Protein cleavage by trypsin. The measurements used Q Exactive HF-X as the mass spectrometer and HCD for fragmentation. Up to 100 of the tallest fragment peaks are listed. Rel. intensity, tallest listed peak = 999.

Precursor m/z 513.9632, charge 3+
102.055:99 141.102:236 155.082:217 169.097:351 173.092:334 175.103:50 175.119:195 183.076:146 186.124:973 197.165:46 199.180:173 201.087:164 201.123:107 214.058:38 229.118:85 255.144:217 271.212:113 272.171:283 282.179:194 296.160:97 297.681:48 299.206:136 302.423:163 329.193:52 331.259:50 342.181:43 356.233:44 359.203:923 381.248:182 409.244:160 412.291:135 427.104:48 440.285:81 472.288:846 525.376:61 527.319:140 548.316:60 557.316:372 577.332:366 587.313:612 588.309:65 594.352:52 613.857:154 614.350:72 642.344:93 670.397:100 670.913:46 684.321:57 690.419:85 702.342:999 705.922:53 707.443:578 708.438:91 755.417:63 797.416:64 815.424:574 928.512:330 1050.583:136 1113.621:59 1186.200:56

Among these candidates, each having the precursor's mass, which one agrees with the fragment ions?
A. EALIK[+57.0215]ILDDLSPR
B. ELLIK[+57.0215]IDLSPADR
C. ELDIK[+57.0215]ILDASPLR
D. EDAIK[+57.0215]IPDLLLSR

Candidate A: EALIK[+57.0215]ILDDLSPR. Per candidate, the matched b and y ions number 14 for A, 2 for B, 4 for C and 2 for D.

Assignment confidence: probable, 90%
Assigned peaks: a(1) 102.055; a(2) 173.092; y(1) 175.119; b(2)-H2O 183.076; b(2) 201.087; int(LS) 201.123; int(LD) 229.118; y(2)-NH3 255.144; int(IK[+57.0215]-CO) 271.212; y(2) 272.171; b(3)-H2O 296.160; b(5)-H2O 2+ 297.681; int(IK[+57.0215]) 299.206; y(3) 359.203; b(4)-H2O 409.244; int(LIK[+57.0215]) 412.291; y(4) 472.288; int(LIK[+57.0215]I) 525.376; int(K[+57.0215]ILD) 527.319; y(9) 2+ 557.316; y(5) 587.313; y(10) 2+ 613.857; y(11) 2+ 670.397; y(6) 702.342; y(12) 2+ 705.922; b(6)-H2O 707.443; y(7)-H2O 797.416; y(7) 815.424; y(8) 928.512; b(9)-H2O 1050.583; y(9) 1113.621